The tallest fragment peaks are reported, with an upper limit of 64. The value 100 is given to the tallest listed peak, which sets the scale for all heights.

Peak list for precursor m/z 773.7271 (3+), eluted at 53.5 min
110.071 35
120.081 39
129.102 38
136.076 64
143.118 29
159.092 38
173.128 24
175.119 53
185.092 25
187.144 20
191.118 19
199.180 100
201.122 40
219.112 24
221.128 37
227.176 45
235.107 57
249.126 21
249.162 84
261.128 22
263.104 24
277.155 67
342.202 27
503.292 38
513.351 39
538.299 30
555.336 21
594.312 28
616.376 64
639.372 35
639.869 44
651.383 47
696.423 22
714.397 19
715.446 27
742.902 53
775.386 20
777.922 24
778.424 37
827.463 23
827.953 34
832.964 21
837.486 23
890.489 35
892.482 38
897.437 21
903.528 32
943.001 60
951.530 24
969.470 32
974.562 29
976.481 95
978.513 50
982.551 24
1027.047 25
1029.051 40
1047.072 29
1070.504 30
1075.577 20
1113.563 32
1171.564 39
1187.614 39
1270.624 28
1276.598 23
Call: no confident match
Measured neutral mass: 2318.159 Da

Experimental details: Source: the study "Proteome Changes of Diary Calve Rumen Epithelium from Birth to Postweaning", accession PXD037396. Taxonomy: Bos taurus. Sample details: strain: Holstein; material: rumen epithelium. Proteolysis was carried out with trypsin. Acquired on Q Exactive HF with HCD.